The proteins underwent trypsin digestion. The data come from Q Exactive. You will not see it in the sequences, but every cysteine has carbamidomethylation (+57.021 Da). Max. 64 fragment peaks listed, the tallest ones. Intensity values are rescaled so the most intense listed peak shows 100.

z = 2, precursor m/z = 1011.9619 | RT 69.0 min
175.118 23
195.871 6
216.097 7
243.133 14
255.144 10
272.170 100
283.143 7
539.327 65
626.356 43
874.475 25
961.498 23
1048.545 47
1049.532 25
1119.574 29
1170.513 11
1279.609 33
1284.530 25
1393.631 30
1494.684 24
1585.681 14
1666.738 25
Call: LENGDTNCASSTFSPAVPR (0.99)
Molecular formula: C83H131N25O32S
Explained intensity: 85%
Bonds covered: 13 of 18
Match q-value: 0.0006
Residues the ladder does not order: L1-E2, G4-D5, T12-F13, P15-V17
Ions assigned: 175.118 (y_1+), 216.097 (internal TN), 243.133 (b_2+), 255.144 (y_2-NH3+), 272.170 (y_2+), 539.327 (y_5+), 626.356 (y_6+), 874.475 (y_8+), 961.498 (y_9+), 1048.545 (y_10+), 1119.574 (y_11+), 1279.609 (y_12+), 1393.631 (y_13+), 1494.684 (y_14+), 1666.738 (y_16+)